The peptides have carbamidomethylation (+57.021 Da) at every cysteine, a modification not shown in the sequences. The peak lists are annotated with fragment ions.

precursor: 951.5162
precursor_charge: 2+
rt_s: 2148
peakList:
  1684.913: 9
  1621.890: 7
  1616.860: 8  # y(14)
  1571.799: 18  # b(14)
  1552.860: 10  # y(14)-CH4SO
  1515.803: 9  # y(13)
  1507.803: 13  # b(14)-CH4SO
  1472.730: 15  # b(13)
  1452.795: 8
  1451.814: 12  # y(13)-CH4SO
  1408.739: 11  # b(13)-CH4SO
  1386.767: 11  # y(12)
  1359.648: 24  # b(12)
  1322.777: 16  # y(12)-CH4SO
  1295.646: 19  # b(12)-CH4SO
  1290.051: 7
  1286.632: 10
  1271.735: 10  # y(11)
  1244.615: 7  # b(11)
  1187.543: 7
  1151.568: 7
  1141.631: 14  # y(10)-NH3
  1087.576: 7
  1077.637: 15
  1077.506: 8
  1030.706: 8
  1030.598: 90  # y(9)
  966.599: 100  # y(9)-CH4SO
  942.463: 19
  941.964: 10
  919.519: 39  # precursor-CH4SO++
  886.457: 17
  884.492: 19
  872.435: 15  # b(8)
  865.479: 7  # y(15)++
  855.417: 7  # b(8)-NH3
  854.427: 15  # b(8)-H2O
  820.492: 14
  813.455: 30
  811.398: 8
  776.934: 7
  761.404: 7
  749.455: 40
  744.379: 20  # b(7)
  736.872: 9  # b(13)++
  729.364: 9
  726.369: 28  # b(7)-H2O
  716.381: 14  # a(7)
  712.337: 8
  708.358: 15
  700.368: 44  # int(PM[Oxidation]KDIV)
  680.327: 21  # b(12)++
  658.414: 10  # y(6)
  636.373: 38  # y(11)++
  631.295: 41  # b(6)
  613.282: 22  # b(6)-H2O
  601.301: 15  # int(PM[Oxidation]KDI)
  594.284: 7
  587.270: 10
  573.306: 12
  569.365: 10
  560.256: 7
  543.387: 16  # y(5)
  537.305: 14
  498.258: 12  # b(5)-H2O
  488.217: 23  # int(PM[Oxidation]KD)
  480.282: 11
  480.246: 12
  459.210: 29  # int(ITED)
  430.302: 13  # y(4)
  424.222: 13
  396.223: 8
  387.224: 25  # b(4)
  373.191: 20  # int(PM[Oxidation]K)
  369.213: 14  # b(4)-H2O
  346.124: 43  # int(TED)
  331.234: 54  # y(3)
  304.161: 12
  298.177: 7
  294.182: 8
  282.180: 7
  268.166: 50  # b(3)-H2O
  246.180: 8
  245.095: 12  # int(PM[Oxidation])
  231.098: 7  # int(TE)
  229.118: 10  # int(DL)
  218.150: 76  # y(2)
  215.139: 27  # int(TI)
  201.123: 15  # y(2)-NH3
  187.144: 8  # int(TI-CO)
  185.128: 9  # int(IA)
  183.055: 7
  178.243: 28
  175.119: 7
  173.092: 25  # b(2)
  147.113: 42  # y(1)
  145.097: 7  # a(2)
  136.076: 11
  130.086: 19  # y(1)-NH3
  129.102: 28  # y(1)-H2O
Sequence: ATITEDLQPM[Oxidation]KDIVIAK (0.99)
Backbone bonds with an ion: 13 of 16 | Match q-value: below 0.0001 | Precursor neutral mass: 1901.018 Da | Residues whose order the peaks leave open: A1-T2, P9-K11

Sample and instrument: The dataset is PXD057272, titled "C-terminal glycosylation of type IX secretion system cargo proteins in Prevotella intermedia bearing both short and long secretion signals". organism=Prevotella intermedia ATCC 25611 = DSM 20706. Sample conditions: strain: ATCC 25611; medium: brain-heart infusion and tryptic soy broth with hemin, vitamin K and cysteine; time: 24 h growth. Protease for the digest: trypsin. Which instrument? Orbitrap Fusion Lumos.